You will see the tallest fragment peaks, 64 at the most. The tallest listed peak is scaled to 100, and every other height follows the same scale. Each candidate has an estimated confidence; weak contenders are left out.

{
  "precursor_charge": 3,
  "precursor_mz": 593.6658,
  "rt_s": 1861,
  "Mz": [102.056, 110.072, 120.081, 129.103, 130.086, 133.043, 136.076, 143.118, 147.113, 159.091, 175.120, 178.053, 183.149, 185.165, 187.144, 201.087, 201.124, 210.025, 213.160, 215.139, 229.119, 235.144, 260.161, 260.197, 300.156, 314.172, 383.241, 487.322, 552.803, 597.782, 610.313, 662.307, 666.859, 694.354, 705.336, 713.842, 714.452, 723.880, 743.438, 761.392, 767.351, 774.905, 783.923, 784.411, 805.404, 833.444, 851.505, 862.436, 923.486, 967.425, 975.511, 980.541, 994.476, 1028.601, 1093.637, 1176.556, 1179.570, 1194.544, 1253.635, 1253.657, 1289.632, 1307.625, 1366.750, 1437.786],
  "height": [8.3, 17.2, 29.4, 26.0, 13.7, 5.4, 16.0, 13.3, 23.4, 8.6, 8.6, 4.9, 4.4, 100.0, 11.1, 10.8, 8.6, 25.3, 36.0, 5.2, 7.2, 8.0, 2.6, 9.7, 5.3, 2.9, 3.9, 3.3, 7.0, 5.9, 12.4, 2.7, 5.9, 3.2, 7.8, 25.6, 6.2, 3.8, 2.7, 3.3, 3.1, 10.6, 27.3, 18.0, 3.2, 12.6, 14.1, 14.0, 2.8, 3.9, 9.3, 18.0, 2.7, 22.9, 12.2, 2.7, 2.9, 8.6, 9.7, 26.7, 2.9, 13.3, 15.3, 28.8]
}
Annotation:
147.113	y1
260.197	y2
187.144	y3^2
487.322	y4
714.452	y6
851.505	y7
980.541	y8
1093.637	y9
1253.657	y10
1366.750	y11
1437.786	y12
783.923	y13^2
833.444	y14^2
213.160	b2
1179.570	b10
129.103	y1-18
130.086	y1-17
774.905	y13-18^2
185.165	a2
201.087	internal EA
201.124	internal VE-28
229.119	internal VE
300.156	internal VEA
314.172	internal EAL
102.056	imm(E)
110.072	imm(H)
133.043	imm(C(cam))
Peptide call: LVEALC[Carbamidomethyl]LEHNINLIK [99%]
Theoretical neutral mass: 1777.9760 Da
Precursor error: -0.3 ppm
Explained intensity: 59%
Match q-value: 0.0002
From protein: 40S ribosomal protein S12 (ACA1_151230, L8H0P3)
Protein positions: 81-95
Taxon: Acanthamoeba castellanii
Residues whose order the peaks leave open: none

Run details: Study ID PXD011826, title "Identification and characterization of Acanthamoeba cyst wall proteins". The material is from Acanthamoeba castellanii str. Neff. Recorded for this sample: strain: Neff; material: purified mature cyst walls. Enzymatic digestion was performed using trypsin.